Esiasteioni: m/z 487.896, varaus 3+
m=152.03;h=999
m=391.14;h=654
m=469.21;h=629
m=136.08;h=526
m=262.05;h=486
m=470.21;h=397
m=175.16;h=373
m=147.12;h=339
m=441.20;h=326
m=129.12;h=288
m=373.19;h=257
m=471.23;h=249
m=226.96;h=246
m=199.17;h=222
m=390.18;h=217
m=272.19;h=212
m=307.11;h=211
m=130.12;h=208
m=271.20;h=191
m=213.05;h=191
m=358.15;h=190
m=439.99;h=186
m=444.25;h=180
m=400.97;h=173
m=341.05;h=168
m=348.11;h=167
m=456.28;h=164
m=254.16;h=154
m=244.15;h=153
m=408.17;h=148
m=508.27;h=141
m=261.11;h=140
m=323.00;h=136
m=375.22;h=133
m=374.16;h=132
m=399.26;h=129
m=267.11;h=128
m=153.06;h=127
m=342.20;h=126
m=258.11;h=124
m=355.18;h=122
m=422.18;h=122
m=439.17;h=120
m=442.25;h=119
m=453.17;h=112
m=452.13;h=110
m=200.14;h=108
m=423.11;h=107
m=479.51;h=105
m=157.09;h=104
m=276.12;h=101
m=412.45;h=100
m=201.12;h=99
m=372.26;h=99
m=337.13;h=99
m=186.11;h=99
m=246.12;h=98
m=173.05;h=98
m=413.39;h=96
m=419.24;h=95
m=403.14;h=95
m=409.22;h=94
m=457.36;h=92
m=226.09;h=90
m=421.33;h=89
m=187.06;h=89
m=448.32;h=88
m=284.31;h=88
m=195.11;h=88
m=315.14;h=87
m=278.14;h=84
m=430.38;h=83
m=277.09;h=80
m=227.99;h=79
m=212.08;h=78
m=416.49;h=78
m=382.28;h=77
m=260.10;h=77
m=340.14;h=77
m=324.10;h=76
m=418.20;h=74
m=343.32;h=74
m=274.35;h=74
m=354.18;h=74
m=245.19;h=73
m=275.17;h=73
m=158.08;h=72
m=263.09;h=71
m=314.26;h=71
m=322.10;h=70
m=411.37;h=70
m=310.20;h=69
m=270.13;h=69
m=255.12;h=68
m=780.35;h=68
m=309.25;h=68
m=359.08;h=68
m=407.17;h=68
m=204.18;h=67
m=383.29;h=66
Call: RPSQPPASST[Phospho]PEK
Probability: 0.60
Alternative assignments: RPSQPPASS[Phospho]TPEK (0.30); RPSQPPAS[Phospho]STPEK (0.10)
These differ only in where the modification sits.
Protein match: Protein unc-13 homolog C (Unc13c, Q8K0T7)
Position in protein: 502-514
Protein's organism: Mus musculus
Neutral mass: 1460.666 Da
Peak annotations, assuming the first: 129.12 [a_1 or y_1-H2O], 147.12 [y_1], 254.16 [b_2], 276.12 [y_2], 341.05 [b_3], 373.19 [y_3], 411.37 [b_8++], 456.28 [y_4-H3PO4], 469.21 [b_4]

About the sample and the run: The sample under study is from Mus musculus. MS instrument: Orbitrap Fusion Lumos. Low-resolution MS/MS; allow 0.5 m/z on fragment masses.